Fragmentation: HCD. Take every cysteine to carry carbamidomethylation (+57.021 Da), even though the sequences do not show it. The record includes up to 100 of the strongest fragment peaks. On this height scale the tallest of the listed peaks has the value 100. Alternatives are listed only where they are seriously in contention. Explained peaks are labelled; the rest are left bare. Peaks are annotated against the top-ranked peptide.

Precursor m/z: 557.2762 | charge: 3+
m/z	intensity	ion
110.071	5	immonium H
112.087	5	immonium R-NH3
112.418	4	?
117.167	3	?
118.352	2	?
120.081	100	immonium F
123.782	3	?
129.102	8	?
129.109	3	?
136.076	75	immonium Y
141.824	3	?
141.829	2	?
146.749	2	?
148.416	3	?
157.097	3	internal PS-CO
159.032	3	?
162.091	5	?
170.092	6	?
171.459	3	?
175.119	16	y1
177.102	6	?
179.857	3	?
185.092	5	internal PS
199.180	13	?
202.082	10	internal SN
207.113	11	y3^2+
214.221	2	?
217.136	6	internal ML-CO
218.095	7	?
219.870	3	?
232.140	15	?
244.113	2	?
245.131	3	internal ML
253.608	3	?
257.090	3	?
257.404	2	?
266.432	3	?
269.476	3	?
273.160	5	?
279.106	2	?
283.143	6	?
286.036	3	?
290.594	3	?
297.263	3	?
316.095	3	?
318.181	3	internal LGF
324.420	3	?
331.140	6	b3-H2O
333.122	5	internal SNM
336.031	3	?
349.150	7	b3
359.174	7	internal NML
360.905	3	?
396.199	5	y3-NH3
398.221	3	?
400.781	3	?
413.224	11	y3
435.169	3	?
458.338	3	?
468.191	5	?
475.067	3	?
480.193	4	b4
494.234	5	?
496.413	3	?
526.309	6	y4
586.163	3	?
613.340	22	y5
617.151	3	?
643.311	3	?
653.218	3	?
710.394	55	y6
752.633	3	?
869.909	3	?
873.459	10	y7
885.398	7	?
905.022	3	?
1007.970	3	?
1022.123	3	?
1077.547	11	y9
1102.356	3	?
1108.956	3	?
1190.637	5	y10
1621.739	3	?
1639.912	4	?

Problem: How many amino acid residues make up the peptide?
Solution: 14 amino acid residues.

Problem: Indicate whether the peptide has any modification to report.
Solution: Nope.

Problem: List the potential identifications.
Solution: FSNMLGFYPSITHR - near certain

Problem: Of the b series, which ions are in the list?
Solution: b3 and b4.

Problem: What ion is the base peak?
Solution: Ion immonium F is the peak at m/z 120.081: the immonium ion of phenylalanine.